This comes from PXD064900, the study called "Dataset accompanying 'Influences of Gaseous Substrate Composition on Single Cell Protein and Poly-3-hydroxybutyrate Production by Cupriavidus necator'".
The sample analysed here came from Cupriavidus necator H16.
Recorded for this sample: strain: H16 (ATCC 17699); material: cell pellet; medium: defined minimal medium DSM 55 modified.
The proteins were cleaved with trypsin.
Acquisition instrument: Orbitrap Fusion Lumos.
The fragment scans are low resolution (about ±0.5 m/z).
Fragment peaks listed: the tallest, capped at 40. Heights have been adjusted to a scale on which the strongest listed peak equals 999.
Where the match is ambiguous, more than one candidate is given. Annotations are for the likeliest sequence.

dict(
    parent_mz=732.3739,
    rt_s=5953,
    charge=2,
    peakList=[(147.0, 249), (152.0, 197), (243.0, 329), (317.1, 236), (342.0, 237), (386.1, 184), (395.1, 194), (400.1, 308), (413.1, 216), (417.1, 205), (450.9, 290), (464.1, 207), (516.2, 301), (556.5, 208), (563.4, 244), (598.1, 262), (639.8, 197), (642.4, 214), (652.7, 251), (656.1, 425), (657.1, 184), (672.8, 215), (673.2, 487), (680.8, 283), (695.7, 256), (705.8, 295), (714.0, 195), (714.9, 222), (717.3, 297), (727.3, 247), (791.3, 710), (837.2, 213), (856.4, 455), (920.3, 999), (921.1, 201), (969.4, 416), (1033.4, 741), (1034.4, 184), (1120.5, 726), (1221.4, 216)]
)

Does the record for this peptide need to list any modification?
Yes, modified as follows: oxidation on M11.

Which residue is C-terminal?
The residue is lysine (K).

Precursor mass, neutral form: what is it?
1462.733 Da, calculated as (m/z − 1.00728) × 2.

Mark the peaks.
147.0 y1 +K, 317.1 y3 +AV, 464.1 y4 +M[+15.9949], 563.4 y5 +V, 791.3 y7 +EV, 920.3 y8 +E, 1033.4 y9 +L, 1120.5 y10 +S, 1221.4 y11 +T, 243.0 b3 +AGN, 673.2 b7, 413.1 b5-H2O, 516.2 a6, 921.1 y8+i, 1034.4 y9+i

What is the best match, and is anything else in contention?
AGNTSLEEVVM[+15.9949]AVK (confidence 0.99)